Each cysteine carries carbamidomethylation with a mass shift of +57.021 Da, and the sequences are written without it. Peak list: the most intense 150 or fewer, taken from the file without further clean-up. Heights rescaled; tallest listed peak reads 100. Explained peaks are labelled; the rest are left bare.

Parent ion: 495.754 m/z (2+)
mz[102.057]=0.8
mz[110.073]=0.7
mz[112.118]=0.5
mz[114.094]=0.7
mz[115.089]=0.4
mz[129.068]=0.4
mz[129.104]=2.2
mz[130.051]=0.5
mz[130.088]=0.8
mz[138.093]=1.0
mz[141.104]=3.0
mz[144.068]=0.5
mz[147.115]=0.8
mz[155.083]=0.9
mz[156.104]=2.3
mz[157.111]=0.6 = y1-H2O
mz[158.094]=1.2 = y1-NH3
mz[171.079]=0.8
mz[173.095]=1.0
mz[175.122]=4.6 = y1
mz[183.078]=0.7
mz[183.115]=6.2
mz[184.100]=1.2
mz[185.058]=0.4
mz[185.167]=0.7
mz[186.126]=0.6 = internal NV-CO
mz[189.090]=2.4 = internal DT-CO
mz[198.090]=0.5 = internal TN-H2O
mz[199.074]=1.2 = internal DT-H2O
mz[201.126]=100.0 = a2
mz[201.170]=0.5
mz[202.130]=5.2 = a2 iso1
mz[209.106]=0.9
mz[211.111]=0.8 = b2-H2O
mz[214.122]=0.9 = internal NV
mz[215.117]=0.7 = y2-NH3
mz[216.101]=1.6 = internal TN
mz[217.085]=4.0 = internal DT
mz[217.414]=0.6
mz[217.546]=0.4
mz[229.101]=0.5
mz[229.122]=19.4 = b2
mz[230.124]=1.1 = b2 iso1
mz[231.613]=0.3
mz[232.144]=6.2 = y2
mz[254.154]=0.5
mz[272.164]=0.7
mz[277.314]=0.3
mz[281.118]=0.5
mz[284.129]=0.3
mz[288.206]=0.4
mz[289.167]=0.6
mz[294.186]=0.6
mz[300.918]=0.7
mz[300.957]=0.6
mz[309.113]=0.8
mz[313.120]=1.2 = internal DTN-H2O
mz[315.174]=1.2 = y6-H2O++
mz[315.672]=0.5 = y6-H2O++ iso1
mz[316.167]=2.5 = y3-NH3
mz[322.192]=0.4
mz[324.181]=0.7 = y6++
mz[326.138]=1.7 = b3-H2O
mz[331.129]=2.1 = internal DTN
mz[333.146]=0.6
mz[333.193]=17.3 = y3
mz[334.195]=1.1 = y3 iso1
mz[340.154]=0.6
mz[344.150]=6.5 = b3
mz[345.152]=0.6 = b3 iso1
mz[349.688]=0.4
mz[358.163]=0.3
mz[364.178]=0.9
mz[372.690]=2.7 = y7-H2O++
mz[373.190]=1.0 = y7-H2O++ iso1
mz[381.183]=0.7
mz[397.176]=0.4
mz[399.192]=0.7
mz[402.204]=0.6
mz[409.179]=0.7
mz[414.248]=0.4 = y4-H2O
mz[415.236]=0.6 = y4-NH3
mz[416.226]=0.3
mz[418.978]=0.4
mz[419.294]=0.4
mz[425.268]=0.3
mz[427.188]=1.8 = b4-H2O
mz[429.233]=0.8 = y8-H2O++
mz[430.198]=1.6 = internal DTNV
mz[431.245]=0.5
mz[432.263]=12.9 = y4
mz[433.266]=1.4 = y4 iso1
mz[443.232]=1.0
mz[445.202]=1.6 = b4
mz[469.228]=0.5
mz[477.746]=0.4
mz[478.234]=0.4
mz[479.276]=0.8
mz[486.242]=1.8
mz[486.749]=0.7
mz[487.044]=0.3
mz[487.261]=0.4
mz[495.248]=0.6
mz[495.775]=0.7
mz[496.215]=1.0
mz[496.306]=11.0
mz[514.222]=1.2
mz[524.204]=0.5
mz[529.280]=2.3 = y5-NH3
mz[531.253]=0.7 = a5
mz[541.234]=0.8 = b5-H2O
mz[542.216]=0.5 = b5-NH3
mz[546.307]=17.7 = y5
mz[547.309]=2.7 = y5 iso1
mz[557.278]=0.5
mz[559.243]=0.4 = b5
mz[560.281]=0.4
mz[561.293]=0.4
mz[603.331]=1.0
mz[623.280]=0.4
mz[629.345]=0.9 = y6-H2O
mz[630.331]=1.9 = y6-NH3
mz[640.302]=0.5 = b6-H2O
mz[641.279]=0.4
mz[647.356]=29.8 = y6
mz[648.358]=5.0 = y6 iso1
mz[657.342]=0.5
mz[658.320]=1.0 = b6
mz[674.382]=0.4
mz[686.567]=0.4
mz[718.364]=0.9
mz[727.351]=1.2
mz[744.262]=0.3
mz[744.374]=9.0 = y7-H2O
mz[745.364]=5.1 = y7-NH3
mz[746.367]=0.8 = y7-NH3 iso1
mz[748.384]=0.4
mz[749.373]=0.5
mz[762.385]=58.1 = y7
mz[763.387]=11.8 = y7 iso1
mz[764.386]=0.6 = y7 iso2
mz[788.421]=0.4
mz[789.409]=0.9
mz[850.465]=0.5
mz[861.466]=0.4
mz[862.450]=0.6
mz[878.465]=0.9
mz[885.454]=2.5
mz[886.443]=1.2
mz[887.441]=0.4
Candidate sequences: {"DLDTNVTGR": "99%"}
Calculated mass: 989.4778 Da | Bond coverage: 7 of 8 | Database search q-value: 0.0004 | Species: Carnobacterium divergens | Observed mass: 989.493 Da | Order not fixed by the main ion series: D1-L2

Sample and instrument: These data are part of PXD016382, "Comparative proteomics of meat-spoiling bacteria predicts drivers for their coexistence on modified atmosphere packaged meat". Experimental condition: material: bacterial cells; medium: meat simulation medium; time: exponential growth phase. For digestion, trypsin was used. The measurements used Q Exactive HF-X as the mass spectrometer and HCD for fragmentation.